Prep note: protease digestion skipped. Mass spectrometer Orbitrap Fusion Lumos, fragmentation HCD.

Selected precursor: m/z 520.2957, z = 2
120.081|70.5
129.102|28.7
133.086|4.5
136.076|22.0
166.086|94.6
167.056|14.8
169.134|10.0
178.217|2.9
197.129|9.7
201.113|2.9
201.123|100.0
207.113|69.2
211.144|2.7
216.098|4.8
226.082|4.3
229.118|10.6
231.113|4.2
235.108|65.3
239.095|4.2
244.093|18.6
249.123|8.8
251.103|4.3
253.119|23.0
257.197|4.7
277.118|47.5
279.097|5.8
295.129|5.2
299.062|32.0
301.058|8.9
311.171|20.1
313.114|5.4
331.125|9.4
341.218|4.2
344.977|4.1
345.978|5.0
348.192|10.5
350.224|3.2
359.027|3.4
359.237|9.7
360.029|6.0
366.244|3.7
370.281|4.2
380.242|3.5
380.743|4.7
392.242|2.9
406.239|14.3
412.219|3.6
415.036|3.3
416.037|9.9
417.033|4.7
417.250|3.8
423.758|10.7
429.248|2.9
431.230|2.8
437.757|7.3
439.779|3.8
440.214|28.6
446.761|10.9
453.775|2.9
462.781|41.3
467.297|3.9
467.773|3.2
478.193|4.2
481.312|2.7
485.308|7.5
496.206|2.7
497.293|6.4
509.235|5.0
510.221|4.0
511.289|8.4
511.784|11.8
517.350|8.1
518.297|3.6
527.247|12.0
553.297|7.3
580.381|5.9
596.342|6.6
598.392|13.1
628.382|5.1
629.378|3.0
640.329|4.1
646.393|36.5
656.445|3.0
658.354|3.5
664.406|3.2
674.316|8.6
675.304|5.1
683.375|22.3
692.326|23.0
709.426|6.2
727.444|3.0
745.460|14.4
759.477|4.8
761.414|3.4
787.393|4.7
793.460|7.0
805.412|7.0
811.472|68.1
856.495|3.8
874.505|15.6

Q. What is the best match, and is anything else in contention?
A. DIKKIFEF
Posterior probability: 0.99

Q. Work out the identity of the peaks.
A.
120.081  Imm-F
166.086  y1
201.123  a2
229.118  b2
257.197  internal-KK
277.118  y2-18
295.129  y2
370.281  internal-IKK
406.239  y6(2+)
437.757  b7(2+)
453.775  y7-18(2+)
462.781  y7(2+)
467.297  b4-18
485.308  b4
511.289  prec-18(2+)
511.784  prec-17(2+)
517.350  internal-KKIF
518.297  internal-KIFE
580.381  b5-18
598.392  b5
683.375  y5
727.444  b6-18
745.460  b6
793.460  y6-18
811.472  y6
856.495  b7-18
874.505  b7

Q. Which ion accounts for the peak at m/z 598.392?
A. mz=598.392; ion=b5; description=the first 5 residues (DIKKI), charge 1+

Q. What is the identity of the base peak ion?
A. It is a2 at m/z 201.123: the first 2 residues (DI), charge 1+, minus CO.